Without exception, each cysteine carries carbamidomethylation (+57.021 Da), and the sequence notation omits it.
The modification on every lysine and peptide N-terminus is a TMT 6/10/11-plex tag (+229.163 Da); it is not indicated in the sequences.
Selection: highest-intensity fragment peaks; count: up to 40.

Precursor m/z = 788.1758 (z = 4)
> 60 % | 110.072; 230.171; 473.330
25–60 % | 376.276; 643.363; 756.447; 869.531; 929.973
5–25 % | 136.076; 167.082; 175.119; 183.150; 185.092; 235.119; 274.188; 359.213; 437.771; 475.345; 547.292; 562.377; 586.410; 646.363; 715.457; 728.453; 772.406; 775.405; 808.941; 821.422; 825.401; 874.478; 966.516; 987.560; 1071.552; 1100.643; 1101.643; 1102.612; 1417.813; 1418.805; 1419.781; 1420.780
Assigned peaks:
230.171  whole tag
376.276  y1
475.345  y2
562.377  y3
808.941  b10++
966.516  b13++
Proposed sequence: TEIDKPSQMQVTDVQDNSISVK
Match confidence: low
Observed mass: 3148.674 Da
Probable co-eluting peptide: STEVEVLLPK (2+, m/z 786.99): y2 473.330, b3 547.292, y3 586.410, b4 646.363, b5 775.405, b6 874.478, b7 987.560, b8 1100.643

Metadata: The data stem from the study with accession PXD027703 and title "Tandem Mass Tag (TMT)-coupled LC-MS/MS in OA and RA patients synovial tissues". The origin of the sample is Homo sapiens. Conditions of this sample: run type: fraction series; material: synovial tissue; mixed groups: rheumatoid arthritis pools and osteoarthritis pools; extract: high pH reversed-phase peptide fraction. The enzyme used for digestion was trypsin. Instrument: Q Exactive, HCD.